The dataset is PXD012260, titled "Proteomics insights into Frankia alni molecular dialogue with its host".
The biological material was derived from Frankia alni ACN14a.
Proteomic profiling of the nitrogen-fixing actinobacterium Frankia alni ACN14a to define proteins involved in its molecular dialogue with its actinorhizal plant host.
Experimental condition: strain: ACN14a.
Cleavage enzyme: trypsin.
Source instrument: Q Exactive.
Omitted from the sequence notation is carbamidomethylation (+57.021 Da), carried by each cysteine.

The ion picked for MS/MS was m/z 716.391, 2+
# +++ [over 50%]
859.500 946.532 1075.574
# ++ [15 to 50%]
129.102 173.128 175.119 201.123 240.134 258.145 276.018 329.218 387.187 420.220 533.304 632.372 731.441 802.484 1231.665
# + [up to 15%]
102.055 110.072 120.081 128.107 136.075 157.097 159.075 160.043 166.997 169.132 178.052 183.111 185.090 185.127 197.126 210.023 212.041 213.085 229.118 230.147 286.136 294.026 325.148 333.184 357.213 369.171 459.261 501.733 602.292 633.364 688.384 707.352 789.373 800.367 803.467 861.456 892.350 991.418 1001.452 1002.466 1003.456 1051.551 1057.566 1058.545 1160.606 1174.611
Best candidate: VTGVESGAVVLSSAR - 99%
Intensity explained: 73% | From protein: Magnesium (Mg2+) transporter (FRAAL6070, Q0RCY0) | Protein positions: 57-71 | Neutral mass: 1430.767 Da | Residues whose order the peaks leave open: V1-T2, S13-A14
Peak identities: 102.055 [immonium E], 129.102 [int. GV-CO], 157.097 [int. GV], 159.075 [int. TG], 173.128 [a2], 175.119 [y1], 183.111 [b2-H2O], 201.123 [b2], 229.118 [int. VE], 230.147 [a3], 240.134 [b3-H2O], 258.145 [b3], 329.218 [a4], 333.184 [y3], 357.213 [b4], 387.187 [int. TGVE], 420.220 [y4], 533.304 [y5], 632.372 [y6], 731.441 [y7], 802.484 [y8], 859.500 [y9], 946.532 [y10], 1057.566 [y11-H2O], 1058.545 [y11-NH3], 1075.574 [y11], 1231.665 [y13]